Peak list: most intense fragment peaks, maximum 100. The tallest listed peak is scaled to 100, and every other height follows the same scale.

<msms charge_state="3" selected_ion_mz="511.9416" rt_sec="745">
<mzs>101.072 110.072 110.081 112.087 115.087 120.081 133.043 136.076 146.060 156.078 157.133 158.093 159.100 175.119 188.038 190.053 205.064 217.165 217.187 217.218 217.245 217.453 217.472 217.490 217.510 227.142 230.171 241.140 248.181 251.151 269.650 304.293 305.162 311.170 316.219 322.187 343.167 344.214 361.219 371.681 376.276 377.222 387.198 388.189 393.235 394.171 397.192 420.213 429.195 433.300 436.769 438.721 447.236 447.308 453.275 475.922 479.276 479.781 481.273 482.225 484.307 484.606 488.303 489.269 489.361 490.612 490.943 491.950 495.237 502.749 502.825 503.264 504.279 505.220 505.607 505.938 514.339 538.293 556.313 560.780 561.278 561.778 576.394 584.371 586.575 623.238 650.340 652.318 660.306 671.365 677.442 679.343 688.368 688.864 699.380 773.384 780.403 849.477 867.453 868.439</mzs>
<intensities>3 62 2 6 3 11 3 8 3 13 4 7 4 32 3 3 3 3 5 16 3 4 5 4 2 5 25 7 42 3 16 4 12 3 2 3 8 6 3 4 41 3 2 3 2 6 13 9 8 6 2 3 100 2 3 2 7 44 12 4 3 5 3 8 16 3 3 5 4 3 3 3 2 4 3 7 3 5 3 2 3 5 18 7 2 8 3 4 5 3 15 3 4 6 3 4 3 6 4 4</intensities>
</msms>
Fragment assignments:
110.072 Imm-H
230.171 tag ion
241.140 b(2)++
269.650 b(3)++
316.219 a(1)+
343.167 b(4)++
344.214 b(1)+
371.681 b(5)++
376.276 y(1)+
429.195 b(6)++
453.275 a(2)+
481.273 b(2)+
489.361 y(2)+
490.612 parent-CH4SO+++
490.943 parent-CH4SO+++ M+1
505.938 parent-H2O+++
538.293 b(3)+
576.394 y(3)+
677.442 y(4)+
Candidate: [+229.1629]-NHGM[+15.9949]GDTSIK[+229.1629]
Chance of being right: 99%
Modified residues: a TMT 6/10/11-plex tag on the N-terminus, oxidation on M4 and a TMT 6/10/11-plex tag on K10; Elemental formula: C58[13C]8H110N16[15N]2O21S; Calculated mass: 1532.8023 Da; Error: +0.5 ppm; Matched intensity: 31%; Protein match: Microprocessor complex subunit DGCR8 (Dgcr8, A6JSH6); Taxon: Rattus norvegicus; Observed mass: 1532.803 Da; Stretches of unproven order: none

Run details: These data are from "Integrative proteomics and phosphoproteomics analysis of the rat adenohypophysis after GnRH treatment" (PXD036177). Sample: Rattus norvegicus. Sample details: material: adenohypophysis; multiplexed conditions: negative control and GnRH (gonadorelin) treated. Digest: trypsin. Which instrument and fragmentation? Q Exactive HF and HCD.